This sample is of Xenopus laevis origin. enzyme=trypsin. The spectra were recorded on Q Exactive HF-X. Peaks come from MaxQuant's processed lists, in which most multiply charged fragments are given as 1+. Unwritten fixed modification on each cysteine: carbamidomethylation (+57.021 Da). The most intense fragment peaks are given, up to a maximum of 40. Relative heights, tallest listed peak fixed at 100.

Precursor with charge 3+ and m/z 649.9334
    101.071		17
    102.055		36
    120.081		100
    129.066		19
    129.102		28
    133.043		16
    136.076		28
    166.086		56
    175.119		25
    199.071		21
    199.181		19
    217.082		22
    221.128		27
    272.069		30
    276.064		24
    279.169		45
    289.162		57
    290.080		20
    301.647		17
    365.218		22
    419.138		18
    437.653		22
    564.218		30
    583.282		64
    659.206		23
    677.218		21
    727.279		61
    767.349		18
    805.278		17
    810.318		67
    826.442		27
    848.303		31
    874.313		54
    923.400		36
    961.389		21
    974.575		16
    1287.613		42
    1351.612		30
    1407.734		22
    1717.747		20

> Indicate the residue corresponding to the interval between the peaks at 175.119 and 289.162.
The gap is 114.043, which matches asparagine (N), residue mass 114.043.

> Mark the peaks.
- y1 +R, 175.119
- y2 +N, 289.162
- y4 +CD, 564.218
- y5 +Y, 727.279
- y6 +M[+15.9949], 874.313
- y11, 1351.612
- b2 +EC, 290.080
- b7, 848.303
- b8 +L, 961.389
- y6-CH4SO, 810.318
- y7-CH4SO, 923.400
- y11-CH4SO, 1287.613
- b2-H2O, 272.069
- b3-H2O, 419.138
- a1, 102.055
- int CD, 276.064
- int PPGL, 365.218
- immonium F, 120.081
- immonium C(cam), 133.043
- immonium Y, 136.076

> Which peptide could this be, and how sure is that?
  ECFCPPGLIM[+15.9949]YCDNR (0.99)

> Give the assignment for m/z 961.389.
m/z 961.389 is assigned as b8, that is, the first 8 residues (ECFCPPGL), charge 1+.